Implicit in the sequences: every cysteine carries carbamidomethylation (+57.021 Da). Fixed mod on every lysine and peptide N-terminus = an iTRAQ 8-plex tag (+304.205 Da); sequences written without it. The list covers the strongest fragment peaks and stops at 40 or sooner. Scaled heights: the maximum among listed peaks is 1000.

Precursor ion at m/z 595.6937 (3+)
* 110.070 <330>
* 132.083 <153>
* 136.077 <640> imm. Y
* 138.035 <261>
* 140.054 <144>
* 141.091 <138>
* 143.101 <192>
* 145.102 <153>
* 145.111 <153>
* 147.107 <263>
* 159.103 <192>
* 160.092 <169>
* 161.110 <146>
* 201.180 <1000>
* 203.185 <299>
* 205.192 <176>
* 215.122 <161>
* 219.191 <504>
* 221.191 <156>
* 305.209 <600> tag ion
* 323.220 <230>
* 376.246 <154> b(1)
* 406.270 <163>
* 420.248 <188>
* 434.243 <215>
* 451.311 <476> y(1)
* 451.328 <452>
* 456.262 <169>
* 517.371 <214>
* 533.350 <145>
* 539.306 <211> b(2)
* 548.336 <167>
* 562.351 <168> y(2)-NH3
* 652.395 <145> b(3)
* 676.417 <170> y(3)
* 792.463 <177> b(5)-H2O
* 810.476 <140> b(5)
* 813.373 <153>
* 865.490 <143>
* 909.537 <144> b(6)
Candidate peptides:
1. AYLGTVLSPQK, 99%
Modified residues: only the fixed ones
Formula: C68[13C]14H137N19[15N]2O22
Error: -3.6 ppm
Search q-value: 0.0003

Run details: The sample was taken from Arachis hypogaea. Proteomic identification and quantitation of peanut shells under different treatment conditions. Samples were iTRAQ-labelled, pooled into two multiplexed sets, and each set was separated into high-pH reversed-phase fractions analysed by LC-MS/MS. The sample: run type: fraction series; material: shell; extract: high-pH reversed-phase peptide fraction; itraq channels: mixed treatment conditions. The peptides result from digestion with trypsin. These spectra were measured on TripleTOF 5600.